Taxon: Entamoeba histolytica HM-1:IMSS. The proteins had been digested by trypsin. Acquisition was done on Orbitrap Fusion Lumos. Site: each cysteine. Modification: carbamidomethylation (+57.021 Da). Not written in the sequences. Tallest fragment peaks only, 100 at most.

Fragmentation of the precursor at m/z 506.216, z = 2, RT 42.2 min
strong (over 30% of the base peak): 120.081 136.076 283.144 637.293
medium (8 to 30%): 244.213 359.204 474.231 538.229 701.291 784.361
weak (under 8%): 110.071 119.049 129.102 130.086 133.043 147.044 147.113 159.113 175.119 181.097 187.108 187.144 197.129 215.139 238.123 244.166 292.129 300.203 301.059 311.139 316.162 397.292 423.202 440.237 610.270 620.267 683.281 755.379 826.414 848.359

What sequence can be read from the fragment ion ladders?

With a charge of 2+, the precursor at m/z 506.216 amounts to 1010.417 Da as a neutral molecule.

y ladder, starting at 19.018 for water plus a proton, read from the C-terminus:
y1 175.119: +156.101 = R
y3 423.202: +248.083 = a mass that would fit M(+15.99) + T
y4 538.229: +115.027 = D
y5 701.291: +163.062 = Y
y6 848.359: +147.068 = F
Last y ion to MH+: 163.07 = Y

So far the sequence reads YFYD[gap 248.083]R, with masses in place of the unread parts.

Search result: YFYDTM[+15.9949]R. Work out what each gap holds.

The gap of 248.083 is TM[+15.9949], calculated 248.083.
The peptide's calculated mass is 1010.417 Da.

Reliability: 0.99
Fragment assignments: 120.081 (F immonium) | 136.076 (Y immonium) | 175.119 (y1) | 283.144 (a2) | 311.139 (b2) | 359.204 (y3-CH4SO) | 423.202 (y3) | 474.231 (y4-CH4SO) | 538.229 (y4) | 637.293 (y5-CH4SO) | 683.281 (y5-H2O) | 701.291 (y5) | 784.361 (y6-CH4SO) | 848.359 (y6)